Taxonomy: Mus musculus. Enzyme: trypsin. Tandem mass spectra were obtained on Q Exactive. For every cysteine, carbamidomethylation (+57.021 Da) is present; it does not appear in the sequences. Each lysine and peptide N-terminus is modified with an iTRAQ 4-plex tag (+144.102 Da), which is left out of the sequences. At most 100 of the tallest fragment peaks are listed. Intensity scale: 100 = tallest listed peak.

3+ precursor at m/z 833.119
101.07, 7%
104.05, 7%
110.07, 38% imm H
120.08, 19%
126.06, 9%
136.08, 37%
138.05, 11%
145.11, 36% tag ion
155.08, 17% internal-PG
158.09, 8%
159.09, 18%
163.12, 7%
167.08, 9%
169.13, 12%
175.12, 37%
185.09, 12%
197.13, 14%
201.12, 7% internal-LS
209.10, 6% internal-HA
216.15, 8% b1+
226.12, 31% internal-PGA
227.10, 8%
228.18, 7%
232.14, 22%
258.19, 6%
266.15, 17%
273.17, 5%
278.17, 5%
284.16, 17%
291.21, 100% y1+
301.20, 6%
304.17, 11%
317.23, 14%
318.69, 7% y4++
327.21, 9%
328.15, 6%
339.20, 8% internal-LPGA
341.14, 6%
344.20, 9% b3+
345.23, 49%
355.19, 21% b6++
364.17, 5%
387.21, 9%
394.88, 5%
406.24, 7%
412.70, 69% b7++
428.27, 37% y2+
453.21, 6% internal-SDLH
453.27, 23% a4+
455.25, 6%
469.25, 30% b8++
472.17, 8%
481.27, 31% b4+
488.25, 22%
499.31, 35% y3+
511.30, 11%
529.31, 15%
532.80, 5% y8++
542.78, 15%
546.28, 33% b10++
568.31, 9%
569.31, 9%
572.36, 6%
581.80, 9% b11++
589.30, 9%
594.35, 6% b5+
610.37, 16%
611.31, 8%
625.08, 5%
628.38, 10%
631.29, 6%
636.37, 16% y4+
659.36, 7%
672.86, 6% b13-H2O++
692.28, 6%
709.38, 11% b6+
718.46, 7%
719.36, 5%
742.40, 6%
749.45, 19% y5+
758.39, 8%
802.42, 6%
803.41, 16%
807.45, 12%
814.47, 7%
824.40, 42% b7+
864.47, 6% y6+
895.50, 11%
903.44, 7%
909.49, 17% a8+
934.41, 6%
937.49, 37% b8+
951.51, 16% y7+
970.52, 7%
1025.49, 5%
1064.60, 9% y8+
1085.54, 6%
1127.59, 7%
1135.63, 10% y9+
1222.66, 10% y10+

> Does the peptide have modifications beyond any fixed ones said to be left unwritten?
Negative.

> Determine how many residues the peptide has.
22 residues.

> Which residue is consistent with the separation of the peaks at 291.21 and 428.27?
It works out to 137.06, which fits histidine (H) (residue mass 137.06).

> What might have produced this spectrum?
AAGHLDDLPGALSALSDLHAHK
Estimated confidence: 0.99

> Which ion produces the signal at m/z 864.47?
At m/z 864.47: y6+, corresponding to the last 6 residues (DLHAHK), charge 1+.

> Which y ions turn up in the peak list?
y1, y2, y3, y4, y5, y6, y7, y8, y9 and y10.

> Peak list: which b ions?
b1, b3, b4, b5, b6, b7, b8, b10 and b11.